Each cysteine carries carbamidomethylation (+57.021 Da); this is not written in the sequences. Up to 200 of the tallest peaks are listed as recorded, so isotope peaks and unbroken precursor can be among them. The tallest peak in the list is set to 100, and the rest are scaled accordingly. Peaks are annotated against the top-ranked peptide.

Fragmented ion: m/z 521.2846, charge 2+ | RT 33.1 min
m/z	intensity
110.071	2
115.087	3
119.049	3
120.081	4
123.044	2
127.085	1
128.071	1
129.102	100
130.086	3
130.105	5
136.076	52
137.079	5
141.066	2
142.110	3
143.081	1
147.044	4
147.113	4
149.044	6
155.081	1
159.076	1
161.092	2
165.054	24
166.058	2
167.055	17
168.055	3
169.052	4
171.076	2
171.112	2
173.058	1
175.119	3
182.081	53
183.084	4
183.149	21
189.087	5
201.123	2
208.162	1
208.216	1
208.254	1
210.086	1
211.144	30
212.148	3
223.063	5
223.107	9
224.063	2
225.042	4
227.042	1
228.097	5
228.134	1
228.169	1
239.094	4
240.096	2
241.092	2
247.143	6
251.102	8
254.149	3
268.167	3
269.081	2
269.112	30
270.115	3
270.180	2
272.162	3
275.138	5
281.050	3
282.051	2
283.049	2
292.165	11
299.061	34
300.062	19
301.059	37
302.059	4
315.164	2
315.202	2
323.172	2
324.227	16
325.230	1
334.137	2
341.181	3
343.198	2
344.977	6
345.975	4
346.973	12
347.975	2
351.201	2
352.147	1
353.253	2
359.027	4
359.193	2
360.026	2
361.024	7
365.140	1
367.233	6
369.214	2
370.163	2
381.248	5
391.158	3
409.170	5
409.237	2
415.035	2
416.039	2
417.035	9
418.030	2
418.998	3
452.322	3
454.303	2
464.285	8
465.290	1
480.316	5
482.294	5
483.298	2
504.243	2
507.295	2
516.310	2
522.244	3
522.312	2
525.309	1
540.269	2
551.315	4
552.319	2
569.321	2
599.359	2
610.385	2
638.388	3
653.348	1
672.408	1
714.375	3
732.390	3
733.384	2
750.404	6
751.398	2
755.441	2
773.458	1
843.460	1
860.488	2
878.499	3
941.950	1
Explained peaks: y1+ 182.081, Imm-Y 136.076, y2+ 269.112, int PLL 324.227, b2+ 292.165, y2-H2O+ 251.102, y7+ 750.404, b2-NH3+ 275.138, int PLLG 381.248, Imm-Y 13C 137.079, y4-H2O+ 409.170, int PLLGT 482.294, y1+ 13C 183.084, int LGT-H2O 254.149, int KPLL 452.322, y8+ 878.499, y2+ 13C 270.115, y7-H2O+ 732.390, int LGT 272.162, y5+ 540.269, b7-H2O+ 755.441, b8+ 860.488, int PLLGT 13C 483.298, y3+ 370.163, int LGTS 359.193, b7+ 773.458, b8-NH3+ 843.460, y3-H2O+ 352.147, b6+ 672.408, int PLL 13C 325.230, y6+ 653.348
Candidates, best first: {"YKPLLGTSY": "99%"}
Modifications: none | Elemental formula: C50H76N10O14 | Precursor error: +0.4 ppm | Explained intensity: 30% | Bonds covered: 7 of 8 | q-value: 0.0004 | Peptide ends: one end was not made by the enzyme

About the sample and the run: The proteins were cleaved with trypsin. These are HCD spectra acquired on Q Exactive.